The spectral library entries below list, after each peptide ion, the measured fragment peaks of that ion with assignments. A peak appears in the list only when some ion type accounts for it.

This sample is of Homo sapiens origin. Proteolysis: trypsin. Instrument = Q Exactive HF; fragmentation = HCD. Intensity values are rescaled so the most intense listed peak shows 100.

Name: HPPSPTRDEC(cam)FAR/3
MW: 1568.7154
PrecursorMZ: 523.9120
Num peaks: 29
120.081 9 F immonium
133.043 6 C(cam) immonium
157.097 16 internal PS-CO
158.093 8 y(1)-NH3
175.119 41 y(1)
185.092 13 internal PS
195.113 7 internal PP
207.125 8 a(2)
217.109 3 b(2)-H2O
235.119 100 b(2)
246.157 4 y(2)
282.145 4 internal PPS
314.162 27 b(3)-H2O
376.199 3 y(3)-NH3
553.255 15 y(4)
567.758 4 y(9)-NH3^2+
576.268 15 y(9)^2+
619.784 21 y(10)^2+
654.319 3 internal PSPTRD
659.300 6 y(11)-H2O^2+
659.798 10 y(11)-NH3^2+
668.310 67 y(11)^2+
682.295 20 y(5)
708.327 7 y(12)-NH3^2+
716.835 46 y(12)^2+
797.326 11 y(6)
1037.441 3 y(8)-NH3
1134.495 11 y(9)-NH3
1221.526 4 y(10)-NH3
Assignment confidence: 99%

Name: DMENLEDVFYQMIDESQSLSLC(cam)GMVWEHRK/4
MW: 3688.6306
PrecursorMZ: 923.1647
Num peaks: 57
120.081 50 F immonium
136.076 100 Y immonium
200.139 8 internal NL-CO
201.123 8 internal SL
216.098 11 internal SQ
219.080 60 a(2)
226.083 8 internal EN-H2O
228.134 10 internal NL
229.117 11 internal ID
244.093 13 internal EN
245.076 25 internal ED
247.075 28 b(2)
283.144 19 internal FY-CO
292.129 37 internal YQ
303.214 16 y(2)
311.139 12 internal FY
332.109 8 internal DES
339.168 8 internal ENL-H2O
344.145 11 internal EDV
357.177 10 internal ENL
358.162 12 internal LED
362.171 13 internal DVF
376.118 15 b(3)
439.197 14 internal FYQ
440.273 39 y(3)
472.207 10 internal NLED
490.159 16 b(4)
569.316 25 y(4)
603.245 25 b(5)
701.838 9 y(11)^2+
732.286 8 b(6)
755.394 47 y(5)
801.895 15 y(13)^2+
847.313 14 b(7)
854.464 23 y(6)
857.416 8 y(14)-NH3^2+
865.921 7 y(14)^2+
909.440 19 y(15)^2+
928.373 8 b(8)-H2O
929.357 16 b(8)-NH3
946.383 24 b(8)
973.968 18 y(16)^2+
985.508 9 y(7)
1031.477 37 y(17)^2+
1042.525 34 y(8)
1075.445 9 b(9)-H2O
1076.426 15 b(9)-NH3
1088.020 30 y(18)^2+
1093.448 20 b(9)
1153.551 21 y(19)^2+
1202.554 43 y(9)
1209.064 12 y(20)-NH3^2+
1299.104 7 y(21)^2+
1315.641 19 y(10)
1402.673 47 y(11)
1515.752 12 y(12)
1602.794 19 y(13)
Assignment confidence: 99%